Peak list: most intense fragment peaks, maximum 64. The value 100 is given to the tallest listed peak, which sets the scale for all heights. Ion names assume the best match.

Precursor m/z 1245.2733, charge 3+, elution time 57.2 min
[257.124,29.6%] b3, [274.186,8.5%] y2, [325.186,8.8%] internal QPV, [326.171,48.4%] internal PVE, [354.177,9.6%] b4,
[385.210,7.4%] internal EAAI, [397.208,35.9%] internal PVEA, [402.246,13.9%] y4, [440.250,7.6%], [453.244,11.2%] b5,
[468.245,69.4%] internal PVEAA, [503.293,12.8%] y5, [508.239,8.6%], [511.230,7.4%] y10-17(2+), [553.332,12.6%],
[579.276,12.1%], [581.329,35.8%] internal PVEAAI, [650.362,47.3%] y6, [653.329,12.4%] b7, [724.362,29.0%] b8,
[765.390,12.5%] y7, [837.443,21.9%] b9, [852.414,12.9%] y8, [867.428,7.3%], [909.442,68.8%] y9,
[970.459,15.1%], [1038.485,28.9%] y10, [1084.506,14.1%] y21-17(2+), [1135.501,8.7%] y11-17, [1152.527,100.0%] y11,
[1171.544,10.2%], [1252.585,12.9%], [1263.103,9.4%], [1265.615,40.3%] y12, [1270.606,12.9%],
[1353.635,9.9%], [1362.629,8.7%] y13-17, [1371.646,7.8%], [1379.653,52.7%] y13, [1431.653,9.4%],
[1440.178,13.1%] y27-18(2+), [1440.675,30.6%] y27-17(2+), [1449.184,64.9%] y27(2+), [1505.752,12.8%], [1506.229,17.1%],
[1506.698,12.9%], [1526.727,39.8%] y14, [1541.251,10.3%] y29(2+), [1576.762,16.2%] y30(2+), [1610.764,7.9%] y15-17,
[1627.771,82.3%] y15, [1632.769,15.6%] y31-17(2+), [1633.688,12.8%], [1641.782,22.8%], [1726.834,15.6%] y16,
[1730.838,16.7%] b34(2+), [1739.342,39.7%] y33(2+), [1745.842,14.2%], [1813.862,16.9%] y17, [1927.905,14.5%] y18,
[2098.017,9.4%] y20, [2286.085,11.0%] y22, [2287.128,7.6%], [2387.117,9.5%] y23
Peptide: GAQPVEAAIPFEHTTSGLNSVTFNINEGSDFTGAVR
How sure: 99%
Other candidates: none in contention
Modifications: none
Share of listed intensity explained: 83%
Cleavages seen: 26 of 35
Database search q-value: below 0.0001

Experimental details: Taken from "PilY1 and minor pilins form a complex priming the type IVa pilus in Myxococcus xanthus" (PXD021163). The sample comes from Myxococcus xanthus DK 1622. Sample conditions: strain: DK1622 derivative. Protease used: trypsin. The spectra were recorded on Q Exactive.